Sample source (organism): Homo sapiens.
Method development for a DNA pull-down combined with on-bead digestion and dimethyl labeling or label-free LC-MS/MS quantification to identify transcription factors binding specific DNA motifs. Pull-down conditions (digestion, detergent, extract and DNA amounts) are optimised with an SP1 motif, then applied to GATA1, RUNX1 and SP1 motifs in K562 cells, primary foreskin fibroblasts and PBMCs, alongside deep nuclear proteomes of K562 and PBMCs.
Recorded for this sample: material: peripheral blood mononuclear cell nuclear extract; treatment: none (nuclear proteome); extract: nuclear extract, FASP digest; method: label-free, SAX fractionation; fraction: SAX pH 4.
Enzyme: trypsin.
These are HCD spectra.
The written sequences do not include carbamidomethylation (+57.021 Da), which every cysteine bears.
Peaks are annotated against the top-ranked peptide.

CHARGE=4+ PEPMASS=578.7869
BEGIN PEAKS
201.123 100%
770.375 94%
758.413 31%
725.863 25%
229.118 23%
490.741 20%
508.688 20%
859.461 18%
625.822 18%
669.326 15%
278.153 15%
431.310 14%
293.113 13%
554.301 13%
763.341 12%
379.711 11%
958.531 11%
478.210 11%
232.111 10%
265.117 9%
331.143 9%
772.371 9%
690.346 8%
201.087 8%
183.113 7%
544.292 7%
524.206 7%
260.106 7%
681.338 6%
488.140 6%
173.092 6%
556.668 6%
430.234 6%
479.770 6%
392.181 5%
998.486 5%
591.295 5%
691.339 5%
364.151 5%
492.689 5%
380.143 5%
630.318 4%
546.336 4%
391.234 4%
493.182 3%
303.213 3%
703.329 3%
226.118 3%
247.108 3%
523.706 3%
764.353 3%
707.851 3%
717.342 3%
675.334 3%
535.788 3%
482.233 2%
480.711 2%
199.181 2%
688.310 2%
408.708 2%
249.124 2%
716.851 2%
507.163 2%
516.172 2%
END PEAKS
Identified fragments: y2 at 303.213, y3 at 431.310, y4 at 546.336, y6 at 758.413, y6^2 at 379.711, y7 at 859.461, y7^2 at 430.234, y8 at 958.531, y8^2 at 479.770, y9^2 at 544.292, y10^2 at 625.822, y11^2 at 690.346, y12^2 at 725.863, b2 at 260.106, b3 at 331.143, b4 at 478.210, b5 at 591.295, b7 at 763.341, y11-H2O^2 at 681.338, y12-H2O^2 at 716.851, y12-NH3^2 at 717.342, b6-H2O at 688.310, a2 at 232.111, AEY internal at 364.151, YEV internal at 392.181
Peptide call: CVAFLDGVAEYEVTPDDKRK [very high, 99%]
Modified residues: only the fixed ones
Mass error: +1.3 ppm
Bonds covered: 15 of 19
Neutral mass: 2311.118 Da
Residues whose order the peaks leave open: C1-V2, D6-G7, P15-D16, R19-K20